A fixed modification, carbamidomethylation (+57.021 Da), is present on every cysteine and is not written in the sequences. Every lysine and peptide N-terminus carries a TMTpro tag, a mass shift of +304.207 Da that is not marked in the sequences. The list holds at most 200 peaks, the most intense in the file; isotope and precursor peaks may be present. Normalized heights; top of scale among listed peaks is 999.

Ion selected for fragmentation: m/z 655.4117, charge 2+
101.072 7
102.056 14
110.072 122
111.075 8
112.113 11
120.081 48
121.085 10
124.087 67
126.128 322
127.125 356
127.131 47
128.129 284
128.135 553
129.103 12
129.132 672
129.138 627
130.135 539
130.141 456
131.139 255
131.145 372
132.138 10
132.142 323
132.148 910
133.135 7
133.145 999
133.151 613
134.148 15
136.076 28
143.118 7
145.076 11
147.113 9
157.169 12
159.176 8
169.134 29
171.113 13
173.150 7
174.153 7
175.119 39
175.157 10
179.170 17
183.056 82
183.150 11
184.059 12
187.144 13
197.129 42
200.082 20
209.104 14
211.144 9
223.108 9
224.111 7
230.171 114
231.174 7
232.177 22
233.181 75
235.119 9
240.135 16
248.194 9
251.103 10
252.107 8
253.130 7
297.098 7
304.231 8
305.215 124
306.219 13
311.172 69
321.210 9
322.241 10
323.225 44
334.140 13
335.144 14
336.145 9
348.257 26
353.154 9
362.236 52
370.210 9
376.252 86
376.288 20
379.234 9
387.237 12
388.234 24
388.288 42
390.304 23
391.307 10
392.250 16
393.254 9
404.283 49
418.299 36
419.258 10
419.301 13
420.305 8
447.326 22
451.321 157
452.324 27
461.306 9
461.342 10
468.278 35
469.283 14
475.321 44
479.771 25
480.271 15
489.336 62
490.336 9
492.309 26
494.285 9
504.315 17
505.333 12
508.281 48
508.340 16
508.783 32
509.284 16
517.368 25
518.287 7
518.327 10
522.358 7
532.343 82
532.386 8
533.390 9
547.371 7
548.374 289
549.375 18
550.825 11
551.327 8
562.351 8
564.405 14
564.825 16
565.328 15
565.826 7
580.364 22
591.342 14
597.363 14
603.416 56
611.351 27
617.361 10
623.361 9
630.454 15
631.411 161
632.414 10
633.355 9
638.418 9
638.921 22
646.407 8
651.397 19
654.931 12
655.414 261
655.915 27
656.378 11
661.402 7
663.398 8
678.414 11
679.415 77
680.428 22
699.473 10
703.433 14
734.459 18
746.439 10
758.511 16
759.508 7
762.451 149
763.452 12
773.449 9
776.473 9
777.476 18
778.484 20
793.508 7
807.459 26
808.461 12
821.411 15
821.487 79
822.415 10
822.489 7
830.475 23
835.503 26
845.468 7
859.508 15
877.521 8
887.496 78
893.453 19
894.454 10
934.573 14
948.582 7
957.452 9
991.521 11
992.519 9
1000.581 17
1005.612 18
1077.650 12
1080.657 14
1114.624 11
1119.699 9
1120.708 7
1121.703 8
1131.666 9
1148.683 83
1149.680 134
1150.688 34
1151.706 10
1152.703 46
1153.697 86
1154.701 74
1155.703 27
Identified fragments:
y1	451.321
y2	548.374
y3	679.415
y4	778.484
y5	835.503
y6	948.582
b1	362.236
b2	475.321
b3	532.343
b4	631.411
b5	762.451
b6	859.508
y3-H2O	661.402
a2	447.326
a4	603.416
a5	734.459
precursor-H2O^2	646.407
precursor^2	655.414
tag ion	305.215
reporter ion	126.128
reporter ion	127.125
reporter ion	127.131
reporter ion	128.129
reporter ion	128.135
reporter ion	129.132
reporter ion	129.138
reporter ion	130.135
reporter ion	130.141
reporter ion	131.139
reporter ion	131.145
reporter ion	132.138
reporter ion	132.142
reporter ion	132.148
reporter ion	133.145
reporter ion	133.151
reporter ion	134.148
tag ion iso1	306.219
y1 iso1	452.324
y2 iso1	549.375
b4 iso1	632.414
precursor^2 iso1	655.915
b5 iso1	763.452
Peptide: GIGVMPK
Est. probability: 50%
Alternative assignments: GLGVMPK (prob. 50%)
The sequence fits with Ile and with Leu.

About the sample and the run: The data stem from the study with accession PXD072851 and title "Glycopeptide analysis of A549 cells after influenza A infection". Conditions of this sample: organism: Homo sapiens; influenza A virus; strain: A549; material: cells; fraction: F13. Proteolytic enzyme: trypsin. The experiment used HCD for fragmentation.